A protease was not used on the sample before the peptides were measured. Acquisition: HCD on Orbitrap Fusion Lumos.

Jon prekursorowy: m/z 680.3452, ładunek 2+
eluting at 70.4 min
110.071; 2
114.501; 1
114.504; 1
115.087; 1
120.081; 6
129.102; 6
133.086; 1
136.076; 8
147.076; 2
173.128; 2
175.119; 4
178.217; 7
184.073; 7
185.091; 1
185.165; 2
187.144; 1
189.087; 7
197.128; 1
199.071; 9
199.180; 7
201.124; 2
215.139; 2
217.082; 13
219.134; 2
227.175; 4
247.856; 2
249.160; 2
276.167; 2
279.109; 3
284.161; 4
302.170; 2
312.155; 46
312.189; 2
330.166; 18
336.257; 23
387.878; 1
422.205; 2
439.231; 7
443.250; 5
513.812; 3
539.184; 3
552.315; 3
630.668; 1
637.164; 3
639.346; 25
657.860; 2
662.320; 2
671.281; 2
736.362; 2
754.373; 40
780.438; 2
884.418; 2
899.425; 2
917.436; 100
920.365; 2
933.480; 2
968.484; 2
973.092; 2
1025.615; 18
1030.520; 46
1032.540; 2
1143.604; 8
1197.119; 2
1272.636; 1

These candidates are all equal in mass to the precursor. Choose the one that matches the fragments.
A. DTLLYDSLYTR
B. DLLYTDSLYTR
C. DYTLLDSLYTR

Answer: A (DTLLYDSLYTR).

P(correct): 0.99
Labelled peaks: 917.44 [y7]; 1030.52 [y8]; 312.16 [b3-H2O]; 754.37 [y6]; 639.35 [y5]; 330.17 [b3]; 217.08 [b2]; 199.07 [b2-H2O]; 1143.60 [y9]; 136.08 [imm(Y)]; 199.18 [internal LL-CO]; 189.09 [a2]; 439.23 [y3]; 443.25 [b4]; 227.18 [internal LL]; 175.12 [y1]; 552.32 [y4]; 276.17 [y2]; 899.43 [y7-H2O]; 201.12 [internal SL]; 173.13 [internal SL-CO]; 302.17 [a3]; 736.36 [y6-H2O]; 422.21 [y3-NH3]; 215.14 [internal TL]; 187.14 [internal TL-CO]; 197.13 [internal TL-H2O]